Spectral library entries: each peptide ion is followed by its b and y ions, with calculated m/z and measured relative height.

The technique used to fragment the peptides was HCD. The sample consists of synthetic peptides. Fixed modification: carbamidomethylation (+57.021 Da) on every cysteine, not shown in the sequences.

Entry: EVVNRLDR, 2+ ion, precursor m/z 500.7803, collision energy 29
peak_mz: 175.119, I: 100, ion: y1+
peak_mz: 229.118, I: 19, ion: b2+
peak_mz: 280.169, I: 2, ion: y4++
peak_mz: 290.146, I: 7, ion: y2+
peak_mz: 328.187, I: 2, ion: b3+
peak_mz: 337.191, I: 2, ion: y5++
peak_mz: 386.725, I: 6, ion: y6++
peak_mz: 403.230, I: 9, ion: y3+
peak_mz: 436.259, I: 40, ion: y7++
peak_mz: 598.331, I: 7, ion: b5+
peak_mz: 673.374, I: 2, ion: y5+
peak_mz: 772.442, I: 2, ion: y6+
peak_mz: 826.442, I: 89, ion: b7+

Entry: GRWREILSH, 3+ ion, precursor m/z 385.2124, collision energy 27
peak_mz: 156.077, I: 81, ion: y1+
peak_mz: 178.600, I: 1, ion: y3++
peak_mz: 214.130, I: 4, ion: b2+
peak_mz: 243.109, I: 13, ion: y2+
peak_mz: 278.659, I: 7, ion: b4++
peak_mz: 343.180, I: 17, ion: b5++
peak_mz: 356.193, I: 9, ion: y3+
peak_mz: 377.714, I: 3, ion: y6++
peak_mz: 399.722, I: 10, ion: b6++
peak_mz: 456.264, I: 25, ion: b7++
peak_mz: 469.277, I: 5, ion: y4+
peak_mz: 470.754, I: 17, ion: y7++
peak_mz: 499.780, I: 100, ion: b8++
peak_mz: 598.320, I: 3, ion: y5+
peak_mz: 754.421, I: 1, ion: y6+
peak_mz: 798.437, I: 1, ion: b6+
peak_mz: 911.521, I: 1, ion: b7+

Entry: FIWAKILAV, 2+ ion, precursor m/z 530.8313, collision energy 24
peak_mz: 118.086, I: 8, ion: y1+
peak_mz: 189.123, I: 11, ion: y2+
peak_mz: 261.160, I: 37, ion: b2+
peak_mz: 302.207, I: 1, ion: y3+
peak_mz: 380.231, I: 1, ion: b6++
peak_mz: 400.755, I: 14, ion: y7++
peak_mz: 415.292, I: 1, ion: y4+
peak_mz: 436.773, I: 1, ion: b7++
peak_mz: 447.239, I: 5, ion: b3+
peak_mz: 457.297, I: 4, ion: y8++
peak_mz: 472.292, I: 3, ion: b8++
peak_mz: 518.276, I: 3, ion: b4+
peak_mz: 543.386, I: 7, ion: y5+
peak_mz: 614.424, I: 16, ion: y6+
peak_mz: 646.371, I: 1, ion: b5+
peak_mz: 759.455, I: 4, ion: b6+
peak_mz: 800.503, I: 100, ion: y7+
peak_mz: 872.539, I: 11, ion: b7+
peak_mz: 913.587, I: 2, ion: y8+
peak_mz: 943.576, I: 11, ion: b8+